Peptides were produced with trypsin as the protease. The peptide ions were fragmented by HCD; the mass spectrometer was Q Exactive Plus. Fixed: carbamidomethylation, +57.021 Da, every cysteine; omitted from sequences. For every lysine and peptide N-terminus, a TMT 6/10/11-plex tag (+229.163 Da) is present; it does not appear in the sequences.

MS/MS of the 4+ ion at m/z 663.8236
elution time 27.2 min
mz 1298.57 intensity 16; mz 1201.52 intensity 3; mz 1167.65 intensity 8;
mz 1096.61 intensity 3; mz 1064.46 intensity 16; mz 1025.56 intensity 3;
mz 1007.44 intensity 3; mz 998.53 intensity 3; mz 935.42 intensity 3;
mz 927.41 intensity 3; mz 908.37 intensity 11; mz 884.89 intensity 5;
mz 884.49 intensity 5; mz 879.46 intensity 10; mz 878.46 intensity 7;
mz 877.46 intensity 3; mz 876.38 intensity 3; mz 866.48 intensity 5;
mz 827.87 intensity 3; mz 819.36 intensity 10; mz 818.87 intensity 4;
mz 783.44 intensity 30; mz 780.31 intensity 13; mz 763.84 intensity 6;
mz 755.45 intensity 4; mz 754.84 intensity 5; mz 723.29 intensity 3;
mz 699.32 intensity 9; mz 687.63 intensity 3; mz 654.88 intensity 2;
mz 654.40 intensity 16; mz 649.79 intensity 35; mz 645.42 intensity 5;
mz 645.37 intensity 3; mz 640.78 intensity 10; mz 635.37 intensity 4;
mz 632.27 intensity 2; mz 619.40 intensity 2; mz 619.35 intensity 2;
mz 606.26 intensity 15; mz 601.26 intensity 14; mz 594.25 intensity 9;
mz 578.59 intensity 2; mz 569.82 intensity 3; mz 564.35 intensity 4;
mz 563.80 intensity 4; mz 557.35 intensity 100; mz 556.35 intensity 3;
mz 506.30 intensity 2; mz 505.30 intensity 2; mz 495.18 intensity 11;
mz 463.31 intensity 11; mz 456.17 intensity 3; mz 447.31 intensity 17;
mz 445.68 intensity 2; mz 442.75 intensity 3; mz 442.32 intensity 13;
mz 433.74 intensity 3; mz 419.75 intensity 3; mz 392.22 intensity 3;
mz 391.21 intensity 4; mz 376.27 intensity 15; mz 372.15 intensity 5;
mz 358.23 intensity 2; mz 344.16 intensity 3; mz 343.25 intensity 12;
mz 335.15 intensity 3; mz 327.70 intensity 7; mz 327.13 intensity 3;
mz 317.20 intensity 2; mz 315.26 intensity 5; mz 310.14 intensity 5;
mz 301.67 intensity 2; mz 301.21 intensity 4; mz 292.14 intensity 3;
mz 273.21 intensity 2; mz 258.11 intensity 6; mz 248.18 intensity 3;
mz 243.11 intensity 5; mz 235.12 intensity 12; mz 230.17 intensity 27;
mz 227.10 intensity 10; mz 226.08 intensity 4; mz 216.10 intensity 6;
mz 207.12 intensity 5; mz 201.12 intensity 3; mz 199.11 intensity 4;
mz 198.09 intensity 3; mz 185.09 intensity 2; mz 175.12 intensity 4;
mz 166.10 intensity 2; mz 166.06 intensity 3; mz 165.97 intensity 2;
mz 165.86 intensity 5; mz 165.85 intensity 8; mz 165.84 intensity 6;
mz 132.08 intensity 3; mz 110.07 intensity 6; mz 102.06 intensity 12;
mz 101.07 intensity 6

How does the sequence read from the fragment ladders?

Given a precursor m/z of 663.8236 and a charge of 4+, the neutral mass equals 2651.265 Da.

For the y series, read from the C-terminus and start from water plus a proton (19.018):
y1 175.12: +156.10 = R
y2 335.15: +160.03 = C(+57.02)
y3 495.18: +160.03 = C(+57.02)
y4 594.25: +99.07 = V
y5 723.29: +129.04 = E
y6 780.31: +57.02 = G
y7 908.37: +128.06 = Q
y8 1007.44: +99.07 = V
y9 1064.46: +57.02 = G
y10 1201.52: +137.06 = H
y11 1298.57: +97.05 = P
Difference between MH+ and the last y ion: 1353.70 = an unassigned stretch

b ions, from the N-terminus, starting at a proton (1.007):
b1 343.25: +342.24 = L/I with the terminal +229.16
b2 442.32: +99.07 = V
b3 557.35: +115.03 = D
b4 654.40: +97.05 = P
b5 783.44: +129.04 = E
b6 884.49: +101.05 = T
b7 998.53: +114.04 = N

b 998.53 plus y 1298.57 differs from the neutral mass plus two protons by 356.18 = an unassigned stretch

These steps get as far as LVDPETN[gap 356.18]PHGVQGEVCCR, leaving the gaps open. Leu and Ile weigh the same, so both are written L.

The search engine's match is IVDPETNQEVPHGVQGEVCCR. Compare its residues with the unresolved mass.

Gap 356.18 -> QEV (356.170)
Peptide mass: 2651.263 Da (calculated).

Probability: 99%
Labelled peaks: 175.12 y1, 335.15 y2, 495.18 y3, 594.25 y4, 723.29 y5, 780.31 y6, 908.37 y7, 1007.44 y8, 1064.46 y9, 1201.52 y10, 601.26 y10++, 1298.57 y11, 649.79 y11++, 699.32 y12++, 763.84 y13++, 827.87 y14++, 884.89 y15++, 935.42 y16++, 343.25 b1, 442.32 b2, 557.35 b3, 654.40 b4, 783.44 b5, 884.49 b6, 998.53 b7, 445.68 y7-H2O++, 640.78 y11-H2O++, 754.84 y13-H2O++, 818.87 y14-H2O++, 819.36 y14-NH3++, 876.38 y15-NH3++, 866.48 b6-H2O, 315.26 a1, 755.45 a5, 198.09 int TN-H2O, 199.11 int PE-CO, 207.12 int PH-CO, 216.10 int TN, 227.10 int PE, 235.12 int PH, 243.11 int NQ, 258.11 int QE, 292.14 int PHG, 344.16 int TNQ, 372.15 int NQE, 391.21 int VPHG, 101.07 Imm-Q, 102.06 Imm-E, 110.07 Imm-H, 230.17 tag ion